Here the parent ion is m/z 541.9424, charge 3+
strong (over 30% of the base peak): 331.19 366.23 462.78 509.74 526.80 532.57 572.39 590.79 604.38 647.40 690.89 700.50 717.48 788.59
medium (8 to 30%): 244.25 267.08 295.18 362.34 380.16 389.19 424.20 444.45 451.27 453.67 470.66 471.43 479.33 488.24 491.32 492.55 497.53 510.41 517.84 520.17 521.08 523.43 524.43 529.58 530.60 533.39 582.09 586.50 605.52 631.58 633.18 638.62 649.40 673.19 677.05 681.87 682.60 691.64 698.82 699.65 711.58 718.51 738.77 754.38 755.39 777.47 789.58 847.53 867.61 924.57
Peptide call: SRFEEQFQQLSPK, very strong, 99%
Modified residues: none
Monoisotopic mass: 1622.8053 Da
Share of listed intensity explained: 40%
Cleavages seen: 6 of 12
Protein match: Type VII secretion system extracellular protein A (esxA, P0C046)
Protein positions: 49-61
Species: Staphylococcus aureus
Precursor neutral mass: 1622.805 Da
Specificity: one end was not made by the enzyme
Order not shown by the fragments: S1-E5, S11-K13
Peaks accounted for: [(647.40, "b10 2+"), (690.89, "y11 2+ or b11 2+"), (331.19, "y3"), (700.50, "y6"), (590.79, "b9 2+"), (526.80, "b8 2+"), (462.78, "b7 2+"), (572.39, "y5"), (847.53, "y7"), (244.25, "y2 or b2"), (777.47, "b6"), (649.40, "b5"), (389.19, "b6 2+"), (444.45, "y4"), (488.24, "y8 2+"), (924.57, "b7")]

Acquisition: Biological source: Staphylococcus aureus subsp. aureus str. Newman. The sample: strain: Newman; material: cells; medium: chemically defined medium without methionine; treatment: methionine addition after methionine deprivation; dose: 10 mM methionine; time: 60 min after methionine addition; method: Orbitrap Elite, label-free. Digest: trypsin. MS/MS fragmentation: CID. Fragments were measured at unit resolution, so match them within 0.5 m/z.